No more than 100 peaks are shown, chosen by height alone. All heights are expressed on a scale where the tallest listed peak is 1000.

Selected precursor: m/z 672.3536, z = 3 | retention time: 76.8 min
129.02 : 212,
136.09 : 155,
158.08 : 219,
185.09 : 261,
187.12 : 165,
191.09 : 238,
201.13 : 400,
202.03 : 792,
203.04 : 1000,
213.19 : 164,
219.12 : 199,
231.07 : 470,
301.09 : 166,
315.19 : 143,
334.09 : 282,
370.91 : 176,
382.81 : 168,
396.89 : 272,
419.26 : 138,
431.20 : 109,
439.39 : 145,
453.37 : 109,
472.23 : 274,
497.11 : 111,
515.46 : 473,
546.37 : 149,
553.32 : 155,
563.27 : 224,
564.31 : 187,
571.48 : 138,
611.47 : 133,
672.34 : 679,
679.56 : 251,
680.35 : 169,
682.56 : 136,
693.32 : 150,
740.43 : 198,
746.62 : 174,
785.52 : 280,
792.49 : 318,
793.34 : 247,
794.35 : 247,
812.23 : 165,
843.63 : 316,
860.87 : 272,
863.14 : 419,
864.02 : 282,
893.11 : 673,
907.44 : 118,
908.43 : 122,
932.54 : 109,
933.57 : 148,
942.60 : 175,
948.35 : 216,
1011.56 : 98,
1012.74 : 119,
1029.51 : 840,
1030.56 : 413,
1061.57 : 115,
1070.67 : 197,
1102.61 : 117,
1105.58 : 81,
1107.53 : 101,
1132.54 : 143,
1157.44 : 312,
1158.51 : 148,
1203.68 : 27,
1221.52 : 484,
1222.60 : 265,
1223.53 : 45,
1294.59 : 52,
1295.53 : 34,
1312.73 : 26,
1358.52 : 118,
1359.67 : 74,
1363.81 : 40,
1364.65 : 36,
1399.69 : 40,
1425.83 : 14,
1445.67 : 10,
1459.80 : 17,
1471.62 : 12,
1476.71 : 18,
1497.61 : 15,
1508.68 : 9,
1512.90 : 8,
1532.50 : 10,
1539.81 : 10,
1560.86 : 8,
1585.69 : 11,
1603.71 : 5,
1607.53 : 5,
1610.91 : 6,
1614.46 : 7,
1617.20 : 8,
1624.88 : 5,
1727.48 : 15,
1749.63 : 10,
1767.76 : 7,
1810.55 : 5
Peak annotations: 563.27 y5; 793.34 y7 +DD; 1221.52 y11; 611.47 y11²⁺; 1358.52 y12 +H; 1471.62 y13 +I; 843.63 y15²⁺ +TL; 893.11 y16²⁺ +V; 942.60 y17²⁺ +V; 231.07 b2 +MV; 431.20 b4 +VT; 812.23 b15²⁺; 219.12 y2-H2O; 1203.68 y11-H2O; 933.57 y17-H2O²⁺; 203.04 a2; 1359.67 y12 iso1
Interpretation: MVVTLIHPIAM(ox)DDGLRFA
Match confidence: 99%
PTMs: oxidation on M11
Molecular formula: C90H147N23O25S2
Calculated monoisotopic mass: 2014.0380 Da
Precursor error: +0.5 ppm
Share of listed intensity explained: 26%
Cleavages seen: 10 of 17
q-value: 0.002
Specificity: one end was not made by the enzyme

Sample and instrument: Cleaved with trypsin. Measured on Orbitrap Fusion (HCD). Fragments were measured at unit resolution, so match them within 0.5 m/z.